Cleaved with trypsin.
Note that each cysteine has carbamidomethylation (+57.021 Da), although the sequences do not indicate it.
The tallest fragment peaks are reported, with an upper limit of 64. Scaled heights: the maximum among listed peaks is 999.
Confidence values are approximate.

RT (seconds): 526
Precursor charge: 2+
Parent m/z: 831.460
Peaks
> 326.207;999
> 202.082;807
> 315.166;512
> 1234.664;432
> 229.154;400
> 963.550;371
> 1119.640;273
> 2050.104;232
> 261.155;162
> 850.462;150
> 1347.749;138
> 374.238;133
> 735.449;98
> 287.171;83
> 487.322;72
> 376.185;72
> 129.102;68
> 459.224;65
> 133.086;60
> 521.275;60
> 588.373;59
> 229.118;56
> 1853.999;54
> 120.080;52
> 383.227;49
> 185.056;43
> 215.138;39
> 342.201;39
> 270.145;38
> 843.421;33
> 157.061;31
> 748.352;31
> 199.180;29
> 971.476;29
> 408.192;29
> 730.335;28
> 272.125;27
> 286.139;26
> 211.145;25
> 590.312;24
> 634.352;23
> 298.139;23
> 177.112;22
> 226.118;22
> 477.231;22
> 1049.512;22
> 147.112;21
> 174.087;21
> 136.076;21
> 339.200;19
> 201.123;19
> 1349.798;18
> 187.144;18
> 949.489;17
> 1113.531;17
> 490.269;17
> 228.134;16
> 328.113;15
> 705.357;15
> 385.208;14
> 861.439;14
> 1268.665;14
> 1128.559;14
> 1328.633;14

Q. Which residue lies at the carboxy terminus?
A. The residue is lysine (K).

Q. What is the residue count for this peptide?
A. 15 residues long.

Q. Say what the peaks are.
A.
147.112 → y1 +K
261.155 → y2 +N
374.238 → y3 +L
487.322 → y4 +L
588.373 → y5 +T
850.462 → y7 +DF
963.550 → y8 +L
1119.640 → y10 +GV
1234.664 → y11 +D
1347.749 → y12 +L
202.082 → b2 +SN
315.166 → b3 +L
129.102 → y1-H2O
185.056 → b2-NH3
298.139 → b3-NH3
174.087 → a2
287.171 → a3
187.144 → internal TL-CO
201.123 → internal LD-CO
215.138 → internal TL
228.134 → internal NL
229.118 → internal LD
272.125 → internal DGV
286.139 → internal LDG
342.201 → internal LLD
376.185 → internal LDF
385.208 → internal LDGV
477.231 → internal LDFT
120.080 → immonium F

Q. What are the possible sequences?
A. SNLLDGVLDFTLLNK
Probability correct: 99%

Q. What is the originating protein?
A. Outer membrane protein (EGM89_04780, A0AB74KSJ4, Helicobacter pylori), residues 305 to 319 (shared; other genes: 1).

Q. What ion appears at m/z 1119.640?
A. The signal at m/z 1119.640 corresponds to y10, namely the last 10 residues (GVLDFTLLNK), charge 1+.

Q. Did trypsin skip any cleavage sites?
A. The peptide contains none.